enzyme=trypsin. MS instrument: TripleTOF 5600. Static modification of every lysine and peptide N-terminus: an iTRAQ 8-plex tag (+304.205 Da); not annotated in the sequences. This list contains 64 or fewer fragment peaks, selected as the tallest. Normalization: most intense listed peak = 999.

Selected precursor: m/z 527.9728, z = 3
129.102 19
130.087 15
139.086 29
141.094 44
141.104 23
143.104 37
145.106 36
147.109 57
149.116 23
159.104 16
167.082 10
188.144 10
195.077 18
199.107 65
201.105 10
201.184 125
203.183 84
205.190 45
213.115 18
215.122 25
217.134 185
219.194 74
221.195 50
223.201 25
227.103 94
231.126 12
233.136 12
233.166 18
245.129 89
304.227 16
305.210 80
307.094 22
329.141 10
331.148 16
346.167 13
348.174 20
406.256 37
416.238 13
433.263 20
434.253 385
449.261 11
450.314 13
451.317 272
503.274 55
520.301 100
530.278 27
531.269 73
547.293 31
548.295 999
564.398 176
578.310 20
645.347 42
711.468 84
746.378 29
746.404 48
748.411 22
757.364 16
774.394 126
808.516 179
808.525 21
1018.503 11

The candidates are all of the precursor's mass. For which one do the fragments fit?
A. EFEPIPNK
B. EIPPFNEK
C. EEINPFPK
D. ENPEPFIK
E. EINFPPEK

D, peptide ENPEPFIK. Ion matches (b and y): 2 for A, 2 for B, 2 for C, 9 for D and 2 for E.

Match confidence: very strong
Fragment annotation:
mz,ion
199.107,internal PE-CO
217.134,internal PF-CO
227.103,internal PE
245.129,internal PF
305.210,whole tag
406.256,a1
434.253,b1
451.317,y1
520.301,a2
530.278,b2-H2O
531.269,b2-NH3
548.295,b2
564.398,y2
645.347,b3
711.468,y3
746.404,a4
757.364,b4-NH3
774.394,b4
808.525,y4
1018.503,b6